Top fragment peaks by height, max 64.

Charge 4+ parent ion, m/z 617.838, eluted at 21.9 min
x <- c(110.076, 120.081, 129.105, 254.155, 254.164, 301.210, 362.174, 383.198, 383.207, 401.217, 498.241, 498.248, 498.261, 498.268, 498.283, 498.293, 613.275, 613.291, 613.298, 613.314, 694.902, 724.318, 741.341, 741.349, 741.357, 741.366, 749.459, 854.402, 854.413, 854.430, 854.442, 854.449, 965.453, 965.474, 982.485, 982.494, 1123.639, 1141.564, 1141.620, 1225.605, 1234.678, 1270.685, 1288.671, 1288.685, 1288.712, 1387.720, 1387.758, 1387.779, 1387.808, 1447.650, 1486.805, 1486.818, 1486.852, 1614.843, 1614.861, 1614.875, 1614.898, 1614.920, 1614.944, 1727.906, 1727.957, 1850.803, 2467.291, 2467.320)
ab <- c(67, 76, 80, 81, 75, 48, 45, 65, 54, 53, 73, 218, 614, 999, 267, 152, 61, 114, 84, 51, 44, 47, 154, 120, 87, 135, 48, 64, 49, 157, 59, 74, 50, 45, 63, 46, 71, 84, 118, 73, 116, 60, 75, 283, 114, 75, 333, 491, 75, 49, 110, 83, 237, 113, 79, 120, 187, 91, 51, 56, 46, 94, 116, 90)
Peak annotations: 401.22 y3+ +REP, 498.27 y4+ +P, 613.29 y5+ +D, 741.35 y6+ +Q, 854.44 y7+ +L, 982.49 y8+ +Q, 749.46 b6+, 1141.62 b9+ +YQT, 1288.71 b10+ +F, 1387.78 b11+ +V, 1486.85 b12+ +V, 1614.90 b13+ +Q, 1727.96 b14+ +L, 383.21 y3-H2O+, 724.32 y6-NH3+, 362.17 y6-H2O++, 965.47 y8-NH3+, 1123.64 b9-H2O+, 1270.69 b10-H2O+, 120.08 imm. F
Best hit: KKEIHLYQTFVVQLQDPREP (very strong)
Cleavages seen: 10 of 19; Observed mass: 2467.323 Da; Order not shown by the fragments: K1-L6, Y7-T9, R18-P20

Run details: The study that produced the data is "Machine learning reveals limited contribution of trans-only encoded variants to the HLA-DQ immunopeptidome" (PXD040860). The sample is from Homo sapiens. Recorded for this sample: run type: fraction series; strain: IHW09084; material: HLA-homozygous B lymphoblastoid cells; medium: RPMI with 15% fetal bovine serum and sodium pyruvate; extract: HLA-DQ-bound peptides (SPVL3 antibody affinity eluate); fraction: RP-HPLC fraction 23. Digestion: none; peptides measured without protease treatment. Recorded on TripleTOF 5600.